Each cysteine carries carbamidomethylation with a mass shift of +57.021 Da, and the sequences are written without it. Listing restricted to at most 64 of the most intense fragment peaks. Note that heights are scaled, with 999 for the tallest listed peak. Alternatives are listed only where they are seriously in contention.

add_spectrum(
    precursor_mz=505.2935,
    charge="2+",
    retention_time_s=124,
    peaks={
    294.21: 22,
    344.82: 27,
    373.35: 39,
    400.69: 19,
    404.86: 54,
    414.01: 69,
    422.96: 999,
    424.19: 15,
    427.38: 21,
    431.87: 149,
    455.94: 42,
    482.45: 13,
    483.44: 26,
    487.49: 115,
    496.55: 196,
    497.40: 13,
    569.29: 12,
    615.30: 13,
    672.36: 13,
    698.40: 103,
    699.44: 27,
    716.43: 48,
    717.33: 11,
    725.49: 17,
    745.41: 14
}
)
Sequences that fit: {"VGKRSSTKF": "firm"}
PTMs: none; Molecular formula: C44H76N14O13; Mass error: +0.8 ppm; Share of listed intensity explained: 69%; Peptide ends: one end was not made by the enzyme; Order not fixed by the main ion series: K3-T7
Explained peaks: 294.21 -> y2; 427.38 -> y7++; 455.94 -> y8++; 716.43 -> b7; 422.96 -> b8++; 698.40 -> b7-H2O; 496.55 -> p-H2O++; 717.33 -> b7 M+1

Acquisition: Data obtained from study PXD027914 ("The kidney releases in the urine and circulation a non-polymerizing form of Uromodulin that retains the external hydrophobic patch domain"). Sample species: Homo sapiens. Conditions of this sample: method: Orbitrap Fusion Lumos, chymotrypsin digest, CID. Proteins were cut into peptides with chymotrypsin. These are CID spectra. Fragment masses are of low resolution, good to about 0.5 m/z.